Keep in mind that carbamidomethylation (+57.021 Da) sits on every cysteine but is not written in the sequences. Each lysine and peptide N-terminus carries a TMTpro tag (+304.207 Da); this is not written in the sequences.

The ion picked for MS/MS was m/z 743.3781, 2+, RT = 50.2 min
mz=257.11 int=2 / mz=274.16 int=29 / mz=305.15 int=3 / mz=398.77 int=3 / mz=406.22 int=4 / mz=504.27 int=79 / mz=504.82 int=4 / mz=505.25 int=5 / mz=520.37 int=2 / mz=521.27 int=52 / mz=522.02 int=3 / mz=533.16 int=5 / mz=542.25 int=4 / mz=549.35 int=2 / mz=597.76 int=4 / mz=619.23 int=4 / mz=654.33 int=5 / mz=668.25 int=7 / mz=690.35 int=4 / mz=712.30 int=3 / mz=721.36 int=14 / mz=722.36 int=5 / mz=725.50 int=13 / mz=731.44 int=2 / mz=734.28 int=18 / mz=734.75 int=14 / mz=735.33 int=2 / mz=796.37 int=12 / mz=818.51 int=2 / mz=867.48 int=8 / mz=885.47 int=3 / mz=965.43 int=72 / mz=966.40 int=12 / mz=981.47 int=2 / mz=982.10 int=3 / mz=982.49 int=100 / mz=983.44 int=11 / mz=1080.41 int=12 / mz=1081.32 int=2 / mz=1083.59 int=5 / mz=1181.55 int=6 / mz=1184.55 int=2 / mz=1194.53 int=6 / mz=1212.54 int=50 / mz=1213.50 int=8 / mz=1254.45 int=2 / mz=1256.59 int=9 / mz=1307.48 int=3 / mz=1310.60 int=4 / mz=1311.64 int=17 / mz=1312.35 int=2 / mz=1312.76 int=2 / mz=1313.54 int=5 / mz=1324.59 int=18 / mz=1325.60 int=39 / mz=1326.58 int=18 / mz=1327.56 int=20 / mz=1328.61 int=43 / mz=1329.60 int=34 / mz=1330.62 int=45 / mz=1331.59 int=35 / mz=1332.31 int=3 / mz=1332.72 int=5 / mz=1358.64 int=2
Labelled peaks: y2 +VR (274.16); y4 +TE (504.27); y5 +D (619.23); y6 +A (690.35); y7 +Q (818.51); y8 +F (965.43); y9 +D (1080.41); b1 +T (406.22); b2 +D (521.27); b3 +F (668.25); b4 +Q (796.37); b5 +A (867.48); b6 +D (982.49); b7 +T (1083.59); b8 +E (1212.54); b9 +V (1311.64); y2-NH3 (257.11); b8-H2O (1194.53); a8 (1184.55); prec-H2O++ (734.28); y8 13C (966.40); b6 13C (983.44); y9 13C (1081.32); b8 13C (1213.50)
Shortlist:
- TDFQADTEVR: 99%
Modifications: only the fixed ones
Precursor error: -1.0 ppm
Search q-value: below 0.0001
From protein: Dipeptide-binding ABC transporter, periplasmic substrate-binding component (KY5_5211, A0A291QEU3)
Observed mass: 1484.742 Da

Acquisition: The sample is from Streptomyces formicae. Recorded for this sample: material: whole-cell biomass; medium: SFM agar; time: 5 days growth. enzyme=trypsin. Instrument: Orbitrap Eclipse; fragmentation: CID. Fragment masses are of low resolution, good to about 0.5 m/z.